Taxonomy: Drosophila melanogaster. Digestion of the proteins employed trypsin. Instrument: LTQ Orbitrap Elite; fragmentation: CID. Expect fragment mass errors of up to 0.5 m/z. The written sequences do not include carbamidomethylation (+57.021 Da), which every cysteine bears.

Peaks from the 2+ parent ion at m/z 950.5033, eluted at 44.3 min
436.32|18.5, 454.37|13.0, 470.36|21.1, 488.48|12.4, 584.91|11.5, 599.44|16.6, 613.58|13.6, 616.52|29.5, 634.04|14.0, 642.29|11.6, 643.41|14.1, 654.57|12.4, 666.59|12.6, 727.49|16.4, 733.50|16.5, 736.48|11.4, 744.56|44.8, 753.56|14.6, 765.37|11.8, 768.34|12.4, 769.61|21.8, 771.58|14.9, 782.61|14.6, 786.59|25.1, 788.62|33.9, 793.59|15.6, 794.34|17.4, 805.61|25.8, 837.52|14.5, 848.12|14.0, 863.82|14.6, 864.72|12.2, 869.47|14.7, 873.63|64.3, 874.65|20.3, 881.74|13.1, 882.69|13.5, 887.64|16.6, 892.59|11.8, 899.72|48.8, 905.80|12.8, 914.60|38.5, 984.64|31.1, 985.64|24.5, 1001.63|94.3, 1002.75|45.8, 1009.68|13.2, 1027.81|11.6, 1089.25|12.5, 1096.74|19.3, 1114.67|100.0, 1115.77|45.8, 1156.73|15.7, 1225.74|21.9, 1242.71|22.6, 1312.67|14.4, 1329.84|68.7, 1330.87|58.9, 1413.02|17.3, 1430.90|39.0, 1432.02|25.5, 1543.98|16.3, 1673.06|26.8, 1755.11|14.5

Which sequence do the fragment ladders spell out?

With a charge of 2+, the precursor at m/z 950.5033 amounts to 1898.992 Da as a neutral molecule.

y ions read from the C-terminal end; the starting point is water plus a proton (19.018):
y 488.48: +469.46 = residues left unassigned
y 616.52: +128.04 = K/Q
y 744.56: +128.04 = K/Q
y 873.63: +129.07 = E
y 1001.63: +128.00 = K/Q
y 1114.67: +113.04 = L/I
y 1242.71: +128.04 = K/Q
y 1329.84: +87.13 = S
y 1430.90: +101.06 = T
y 1543.98: +113.08 = L/I
y 1673.06: +129.08 = E
From the final y ion to the whole peptide (MH+): 226.94 = possibly A + R, or K/Q + V, or L/I + N

b series, reading in from the N-terminus, initial value a proton (1.007):
b 470.36: +469.35 = residues left unassigned
b 786.59: +316.23 = possibly C(+57.02) + R
b 899.72: +113.13 = L/I
b 1027.81: +128.09 = K/Q
b 1156.73: +128.92 = E

From these steps alone: (226.94 Da)ELTS(K/Q)L(K/Q)E(K/Q)(K/Q)(469.46 Da). L = Leu or Ile.

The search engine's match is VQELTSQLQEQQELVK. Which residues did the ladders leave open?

The gap of 226.94 is VQ, calculated 227.127.
The gap of 469.46 is ELVK, calculated 469.290.
Whole peptide: calculated 1898.995 Da, measured 1898.992.

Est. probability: 99%
Peak annotations: 470.36 b4, 488.48 y4, 599.44 y5-NH3, 616.52 y5, 727.49 y6-NH3, 744.56 y6, 769.61 b7-NH3, 786.59 b7, 873.63 y7, 874.65 y7 isotope, 882.69 b8-NH3, 899.72 b8, 984.64 y8-NH3, 985.64 y8-NH3 isotope, 1001.63 y8, 1002.75 y8 isotope, 1009.68 b9-H2O, 1027.81 b9, 1096.74 y9-H2O, 1114.67 y9, 1115.77 y9 isotope, 1156.73 b10, 1225.74 y10-NH3, 1242.71 y10, 1329.84 y11, 1330.87 y11 isotope, 1430.90 y12, 1432.02 y12 isotope, 1543.98 y13, 1673.06 y14